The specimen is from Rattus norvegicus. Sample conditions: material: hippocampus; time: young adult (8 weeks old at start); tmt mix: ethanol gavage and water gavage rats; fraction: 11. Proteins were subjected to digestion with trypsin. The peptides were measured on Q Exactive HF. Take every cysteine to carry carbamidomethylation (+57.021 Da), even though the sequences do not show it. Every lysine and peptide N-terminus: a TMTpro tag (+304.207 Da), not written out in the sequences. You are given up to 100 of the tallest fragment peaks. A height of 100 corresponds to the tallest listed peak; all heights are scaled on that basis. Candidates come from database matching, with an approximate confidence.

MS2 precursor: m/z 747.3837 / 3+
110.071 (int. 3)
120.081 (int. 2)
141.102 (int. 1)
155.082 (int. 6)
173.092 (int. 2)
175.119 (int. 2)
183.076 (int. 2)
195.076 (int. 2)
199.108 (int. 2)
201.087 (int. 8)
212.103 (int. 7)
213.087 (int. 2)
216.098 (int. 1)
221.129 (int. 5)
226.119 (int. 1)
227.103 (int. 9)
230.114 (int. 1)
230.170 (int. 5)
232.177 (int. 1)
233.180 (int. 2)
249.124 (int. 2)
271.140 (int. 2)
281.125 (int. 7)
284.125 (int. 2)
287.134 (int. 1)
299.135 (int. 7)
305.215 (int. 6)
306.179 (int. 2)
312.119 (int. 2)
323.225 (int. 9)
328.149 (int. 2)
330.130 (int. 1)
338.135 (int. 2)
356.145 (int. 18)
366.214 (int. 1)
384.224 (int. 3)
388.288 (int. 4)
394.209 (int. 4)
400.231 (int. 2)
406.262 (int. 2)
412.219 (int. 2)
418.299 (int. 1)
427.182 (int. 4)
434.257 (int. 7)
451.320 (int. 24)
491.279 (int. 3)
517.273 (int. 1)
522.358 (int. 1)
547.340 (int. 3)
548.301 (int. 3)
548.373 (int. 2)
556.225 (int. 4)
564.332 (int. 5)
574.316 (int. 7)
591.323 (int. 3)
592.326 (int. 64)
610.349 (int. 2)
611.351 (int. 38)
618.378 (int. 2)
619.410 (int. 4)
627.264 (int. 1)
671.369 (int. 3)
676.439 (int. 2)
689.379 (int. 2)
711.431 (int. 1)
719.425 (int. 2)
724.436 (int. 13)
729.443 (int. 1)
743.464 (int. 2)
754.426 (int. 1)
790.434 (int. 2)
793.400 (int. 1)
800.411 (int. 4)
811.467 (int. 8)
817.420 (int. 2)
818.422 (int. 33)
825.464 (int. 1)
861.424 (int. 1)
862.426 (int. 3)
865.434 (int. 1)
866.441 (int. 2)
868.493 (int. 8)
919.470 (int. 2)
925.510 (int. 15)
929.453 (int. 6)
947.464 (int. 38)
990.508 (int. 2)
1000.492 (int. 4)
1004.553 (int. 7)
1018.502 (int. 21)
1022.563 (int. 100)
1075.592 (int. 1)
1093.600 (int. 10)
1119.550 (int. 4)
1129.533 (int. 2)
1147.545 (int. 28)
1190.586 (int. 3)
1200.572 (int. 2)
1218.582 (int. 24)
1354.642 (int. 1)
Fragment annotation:
y7+	1022.563
b3+	592.326
b6+	947.464
y2+	611.351
b5+	818.422
b8+	1147.545
b9+	1218.582
y1+	451.320
b7+	1018.502
internal PEE	356.145
y6+	925.510
y3+	724.436
y8+	1093.600
internal PE	227.103
y4+	811.467
internal EA	201.087
y5+	868.493
b3-H2O+	574.316
internal PGG	212.103
y7-H2O+	1004.553
b1+	434.257
internal PGGS	299.135
internal PG	155.082
tag ion	305.215
b6-H2O+	929.453
a3+	564.332
internal PEEA	427.182
internal PEEAE	556.225
a8+	1119.550
b5-H2O+	800.411
b7-H2O+	1000.492
b2+	491.279
b4-H2O+	671.369
a9+	1190.586
a6+	919.470
internal PGGSL	412.219
internal EA-H2O	183.076
internal TPE	328.149
y2++	306.179
b9-H2O+	1200.572
internal EA-CO	173.092
a1+	406.262
b8-H2O+	1129.533
internal TP	199.108
b4+	689.379
internal EEA-H2O	312.119
internal PEE-H2O	338.135
a7+	990.508
internal EEA	330.130
internal PEEAEA	627.264
internal APG	226.119
b11-H2O+	1354.642
y8-H2O+	1075.592
Best match: EGTPEEAEAPGGSLCK, 99%
PTMs: only the fixed ones
Chemical formula: C82[13C]14H156N20[15N]4O34S
Mass error: +0.2 ppm
Protein's organism: Rattus norvegicus
Neutral mass: 2239.129 Da